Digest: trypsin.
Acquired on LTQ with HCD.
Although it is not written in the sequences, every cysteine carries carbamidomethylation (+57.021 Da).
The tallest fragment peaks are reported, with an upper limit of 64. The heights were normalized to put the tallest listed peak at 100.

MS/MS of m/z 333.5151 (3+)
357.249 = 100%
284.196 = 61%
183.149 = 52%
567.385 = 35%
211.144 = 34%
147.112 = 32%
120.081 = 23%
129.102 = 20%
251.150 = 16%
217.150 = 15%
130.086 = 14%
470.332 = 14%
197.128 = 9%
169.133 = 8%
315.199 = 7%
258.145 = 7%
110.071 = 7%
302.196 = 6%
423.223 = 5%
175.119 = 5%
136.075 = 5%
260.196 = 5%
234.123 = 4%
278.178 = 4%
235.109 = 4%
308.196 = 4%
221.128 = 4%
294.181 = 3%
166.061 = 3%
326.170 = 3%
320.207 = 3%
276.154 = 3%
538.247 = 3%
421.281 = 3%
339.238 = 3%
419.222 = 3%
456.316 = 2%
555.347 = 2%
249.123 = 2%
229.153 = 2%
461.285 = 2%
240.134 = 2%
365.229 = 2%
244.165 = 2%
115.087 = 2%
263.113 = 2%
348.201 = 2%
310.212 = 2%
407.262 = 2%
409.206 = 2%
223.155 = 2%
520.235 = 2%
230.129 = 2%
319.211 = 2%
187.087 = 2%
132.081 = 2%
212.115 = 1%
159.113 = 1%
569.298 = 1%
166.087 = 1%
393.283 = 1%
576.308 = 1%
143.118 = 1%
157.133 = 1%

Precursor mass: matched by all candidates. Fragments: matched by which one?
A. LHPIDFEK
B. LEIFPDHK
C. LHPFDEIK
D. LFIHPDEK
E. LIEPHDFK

LHPIDFEK (A). Matched b and y ions stand at 10 for A, 1 for B, 5 for C, 2 for D and 3 for E.

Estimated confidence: 99%
Annotation: y1+ at 147.112; imm. F at 120.081; y1-H2O+ at 129.102; b2+ at 251.150; y1-NH3+ at 130.086; y2-H2O+ at 258.145; imm. H at 110.071; y3+ at 423.223; y5++ at 326.170; a3+ at 320.207; y2+ at 276.154; y4+ at 538.247; b4+ at 461.285; b3+ at 348.201; a2+ at 223.155; y4-H2O+ at 520.235; y3++ at 212.115; b5+ at 576.308